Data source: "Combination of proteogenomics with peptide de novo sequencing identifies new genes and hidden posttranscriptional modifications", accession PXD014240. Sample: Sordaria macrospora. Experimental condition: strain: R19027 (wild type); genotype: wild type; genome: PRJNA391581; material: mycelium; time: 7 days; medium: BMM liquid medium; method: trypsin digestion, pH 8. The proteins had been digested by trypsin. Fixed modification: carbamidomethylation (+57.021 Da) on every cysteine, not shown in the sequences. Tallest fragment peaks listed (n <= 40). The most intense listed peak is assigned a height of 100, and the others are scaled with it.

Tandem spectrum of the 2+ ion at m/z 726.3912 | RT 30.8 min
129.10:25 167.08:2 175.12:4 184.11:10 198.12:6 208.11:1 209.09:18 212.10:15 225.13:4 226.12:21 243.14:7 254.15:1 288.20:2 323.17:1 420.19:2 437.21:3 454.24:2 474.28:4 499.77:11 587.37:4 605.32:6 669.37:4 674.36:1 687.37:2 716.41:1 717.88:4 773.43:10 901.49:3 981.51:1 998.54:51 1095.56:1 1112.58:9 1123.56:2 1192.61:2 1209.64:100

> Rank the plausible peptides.
NKPNPQGEIWLR
Est. probability: 99%

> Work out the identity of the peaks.
y1 = 175.12, internal-PN-CO = 184.11, internal-PN = 212.10, b2-H2O = 225.13, b2-NH3 = 226.12, b2 = 243.14, y2 = 288.20, b3-NH3 = 323.17, b4-NH3 = 437.21, b4 = 454.24, y3 = 474.28, y8++ = 499.77, y4 = 587.37, y10++ = 605.32, y11++ = 669.37, y5 = 716.41, prec-NH3++ = 717.88, y6 = 773.43, y7 = 901.49, y8-NH3 = 981.51, y8 = 998.54, y9-NH3 = 1095.56, y9 = 1112.58, y10-NH3 = 1192.61, y10 = 1209.64

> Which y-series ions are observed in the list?
y1, y2, y3, y4, y5, y6, y7, y8, y9, y10 and y11.

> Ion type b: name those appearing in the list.
b2 and b4.